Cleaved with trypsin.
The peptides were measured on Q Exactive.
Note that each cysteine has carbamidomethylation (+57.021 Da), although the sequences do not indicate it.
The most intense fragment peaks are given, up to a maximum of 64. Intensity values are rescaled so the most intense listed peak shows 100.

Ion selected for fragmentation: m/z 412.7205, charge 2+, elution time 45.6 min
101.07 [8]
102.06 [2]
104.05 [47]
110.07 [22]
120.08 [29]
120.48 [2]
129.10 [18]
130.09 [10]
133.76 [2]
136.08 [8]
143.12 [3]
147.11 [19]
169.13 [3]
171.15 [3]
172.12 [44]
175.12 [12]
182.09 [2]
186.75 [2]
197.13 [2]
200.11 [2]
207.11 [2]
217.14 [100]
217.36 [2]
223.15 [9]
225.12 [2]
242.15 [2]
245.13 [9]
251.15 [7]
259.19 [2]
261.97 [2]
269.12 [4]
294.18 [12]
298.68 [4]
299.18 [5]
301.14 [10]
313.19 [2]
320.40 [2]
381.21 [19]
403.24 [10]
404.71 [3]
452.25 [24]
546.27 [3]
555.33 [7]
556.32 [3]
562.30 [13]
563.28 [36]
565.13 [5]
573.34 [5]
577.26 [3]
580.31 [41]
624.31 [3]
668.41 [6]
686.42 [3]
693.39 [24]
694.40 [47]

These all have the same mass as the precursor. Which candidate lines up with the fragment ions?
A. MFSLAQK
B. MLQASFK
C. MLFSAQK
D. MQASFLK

The peptide is MLQASFK (B). The matched b and y ions number 2 for A, 7 for B, 4 for C and 2 for D.

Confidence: confident
Assignments: 101.07 = immonium Q; 104.05 = immonium M; 120.08 = immonium F; 129.10 = y1-H2O; 130.09 = y1-NH3; 147.11 = y1; 217.14 = a2; 242.15 = int LQ; 245.13 = b2; 294.18 = y2; 313.19 = int LQA; 381.21 = y3; 452.25 = y4; 562.30 = y5-H2O; 563.28 = y5-NH3; 580.31 = y5; 693.39 = y6